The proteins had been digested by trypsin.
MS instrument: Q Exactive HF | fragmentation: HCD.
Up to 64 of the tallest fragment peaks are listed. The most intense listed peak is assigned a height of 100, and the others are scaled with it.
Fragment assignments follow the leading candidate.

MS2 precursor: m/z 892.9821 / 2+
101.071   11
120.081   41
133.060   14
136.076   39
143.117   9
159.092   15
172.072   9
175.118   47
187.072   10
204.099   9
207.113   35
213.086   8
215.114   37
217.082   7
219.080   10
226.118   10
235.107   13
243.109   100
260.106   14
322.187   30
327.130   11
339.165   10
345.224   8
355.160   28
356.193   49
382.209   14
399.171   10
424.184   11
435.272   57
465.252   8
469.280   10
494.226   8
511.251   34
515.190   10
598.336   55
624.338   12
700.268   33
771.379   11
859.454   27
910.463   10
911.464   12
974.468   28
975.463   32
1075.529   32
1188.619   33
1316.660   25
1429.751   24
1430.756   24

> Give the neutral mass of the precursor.
It is 1783.950 Da, since (m/z − 1.00728) × 2 gives that value.

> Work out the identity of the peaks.
- y1, 175.12
- y3, 345.22
- y8, 859.45
- y10, 1075.53
- y11, 1188.62
- y12, 1316.66
- y13, 1429.75
- b1, 172.07
- b2, 243.11
- b3, 356.19
- b4, 469.28
- b3-NH3, 339.17
- a2, 215.11
- imm. Q, 101.07
- y13 isotope, 1430.76

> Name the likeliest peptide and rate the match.
(+57.02)-NALLQLTDSQIADVAR
Posterior probability: 0.85

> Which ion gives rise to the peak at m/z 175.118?
The ion y1 gives the peak at m/z 175.118; it corresponds to the last residue (R), charge 1+.